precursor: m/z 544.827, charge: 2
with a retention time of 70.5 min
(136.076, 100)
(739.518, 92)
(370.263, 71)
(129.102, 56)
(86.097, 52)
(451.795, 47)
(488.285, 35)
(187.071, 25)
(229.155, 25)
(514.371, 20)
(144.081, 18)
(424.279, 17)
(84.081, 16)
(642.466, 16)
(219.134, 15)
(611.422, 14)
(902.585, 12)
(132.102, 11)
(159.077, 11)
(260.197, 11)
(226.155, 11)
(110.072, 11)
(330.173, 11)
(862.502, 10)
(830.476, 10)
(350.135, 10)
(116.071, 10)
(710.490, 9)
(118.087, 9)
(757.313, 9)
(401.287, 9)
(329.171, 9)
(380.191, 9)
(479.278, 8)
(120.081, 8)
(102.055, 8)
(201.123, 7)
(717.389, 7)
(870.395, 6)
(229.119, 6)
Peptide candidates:
#1 GEYPKLLRL [0.99]
Modifications: none; Molecular formula: C51H85N13O13; Calculated monoisotopic mass: 1087.6390 Da; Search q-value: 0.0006
What each peak is: 84.08 [Imm-K-NH3], 86.10 [Imm-L/I], 102.06 [Imm-E], 132.10 [y1], 136.08 [Imm-Y], 159.08 [a2], 187.07 [b2], 226.16 [internal-PK], 350.14 [b3], 370.26 [y6 2+], 401.29 [y3], 451.80 [y7 2+], 479.28 [b8 2+], 514.37 [y4], 642.47 [y5], 739.52 [y6], 902.59 [y7]

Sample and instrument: Source species: Homo sapiens. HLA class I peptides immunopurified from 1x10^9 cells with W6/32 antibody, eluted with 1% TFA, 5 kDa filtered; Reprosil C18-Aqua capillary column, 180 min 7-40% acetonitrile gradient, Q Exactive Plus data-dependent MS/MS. Recorded for this sample: strain: HMy2.C1R transfected with HLA-B*40:02; material: B lymphoblastoid cells; extract: HLA class I-bound peptides (W6/32 immunoaffinity, acid elution). No protease step here; the peptides were measured undigested. Fragmentation by HCD.